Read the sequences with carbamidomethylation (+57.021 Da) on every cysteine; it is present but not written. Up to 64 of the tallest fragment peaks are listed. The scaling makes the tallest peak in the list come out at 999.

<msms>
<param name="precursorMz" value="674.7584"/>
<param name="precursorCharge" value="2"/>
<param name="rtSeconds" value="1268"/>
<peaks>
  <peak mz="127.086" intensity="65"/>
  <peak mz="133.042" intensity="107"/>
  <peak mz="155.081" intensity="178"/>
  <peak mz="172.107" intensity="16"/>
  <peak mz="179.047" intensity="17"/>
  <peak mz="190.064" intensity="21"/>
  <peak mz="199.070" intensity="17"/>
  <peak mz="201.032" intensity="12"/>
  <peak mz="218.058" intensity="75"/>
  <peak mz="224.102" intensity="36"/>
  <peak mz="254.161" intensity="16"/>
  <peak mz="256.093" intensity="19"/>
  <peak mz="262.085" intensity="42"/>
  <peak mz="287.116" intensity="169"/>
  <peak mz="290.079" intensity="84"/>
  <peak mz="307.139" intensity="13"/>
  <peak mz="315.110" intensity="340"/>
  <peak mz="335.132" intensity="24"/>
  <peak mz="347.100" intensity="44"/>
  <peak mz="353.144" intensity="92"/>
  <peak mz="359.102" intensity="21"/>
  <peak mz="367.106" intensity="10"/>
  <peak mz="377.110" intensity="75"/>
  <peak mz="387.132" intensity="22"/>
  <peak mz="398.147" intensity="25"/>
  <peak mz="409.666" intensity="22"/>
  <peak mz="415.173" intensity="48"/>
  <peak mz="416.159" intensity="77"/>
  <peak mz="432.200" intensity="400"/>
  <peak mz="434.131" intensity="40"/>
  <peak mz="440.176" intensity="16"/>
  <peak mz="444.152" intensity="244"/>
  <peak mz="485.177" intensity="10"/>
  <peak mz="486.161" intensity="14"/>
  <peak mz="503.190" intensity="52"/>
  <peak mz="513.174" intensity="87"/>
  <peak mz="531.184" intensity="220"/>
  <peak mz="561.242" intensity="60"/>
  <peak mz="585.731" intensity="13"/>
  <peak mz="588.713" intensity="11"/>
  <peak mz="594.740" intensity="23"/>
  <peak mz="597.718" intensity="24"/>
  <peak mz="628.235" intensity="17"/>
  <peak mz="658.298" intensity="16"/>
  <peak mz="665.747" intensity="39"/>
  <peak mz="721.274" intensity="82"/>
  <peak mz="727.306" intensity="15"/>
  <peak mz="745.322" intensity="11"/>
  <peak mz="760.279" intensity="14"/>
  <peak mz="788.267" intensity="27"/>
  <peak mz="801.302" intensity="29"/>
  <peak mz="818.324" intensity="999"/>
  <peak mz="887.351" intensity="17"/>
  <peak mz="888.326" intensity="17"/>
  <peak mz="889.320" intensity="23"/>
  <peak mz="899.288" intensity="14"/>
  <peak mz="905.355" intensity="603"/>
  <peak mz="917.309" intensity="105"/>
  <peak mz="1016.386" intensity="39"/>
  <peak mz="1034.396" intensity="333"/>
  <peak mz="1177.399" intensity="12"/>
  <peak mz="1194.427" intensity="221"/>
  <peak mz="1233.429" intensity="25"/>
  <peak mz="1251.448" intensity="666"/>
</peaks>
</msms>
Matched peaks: y1 179.047; y3 432.200; y4 561.242; y5 721.274; y6 818.324; y6^2+ 409.666; y7 905.355; y8 1034.396; y9 1194.427; y9^2+ 597.718; y10 1251.448; b2 155.081; b3 315.110; b4 444.152; b5 531.184; b6 628.235; b7 788.267; b8 917.309; b10^2+ 585.731; y3-NH3 415.173; y6-NH3 801.302; y7-H2O 887.351; y7-NH3 888.326; y8-H2O 1016.386; y9-NH3 1177.399; y9-H2O^2+ 588.713; y10-H2O 1233.429; b5-H2O 513.174; a2 127.086; a3 287.116; a4 416.159; a5 503.190; precursor-H2O^2+ 665.747; internal GC-CO 190.064; internal GC 218.058; internal PR 254.161; internal CE-CO 262.085; internal CE 290.079; internal GCE 347.100; internal CES-H2O 359.102; internal CES 377.110; internal PCE 387.132; internal GCES 434.131; C(cam) immonium 133.042
Likeliest peptide: PGCESPCEPRC
Assignment confidence: high, 99%
Molecular formula: C51H81N17O20S3; Theoretical neutral mass: 1347.5006 Da; Error: +1.2 ppm; Matched intensity: 93%; Bond coverage: 9 of 10; From protein: Keratin-associated protein 3-1 (KRTAP3-1, Q9BYR8); Protein positions: 88-98; Taxon: Homo sapiens

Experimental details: The sample derives from Homo sapiens. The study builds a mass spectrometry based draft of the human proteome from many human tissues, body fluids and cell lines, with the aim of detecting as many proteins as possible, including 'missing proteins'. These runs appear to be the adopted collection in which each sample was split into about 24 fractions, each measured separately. How were the ions fragmented? By HCD.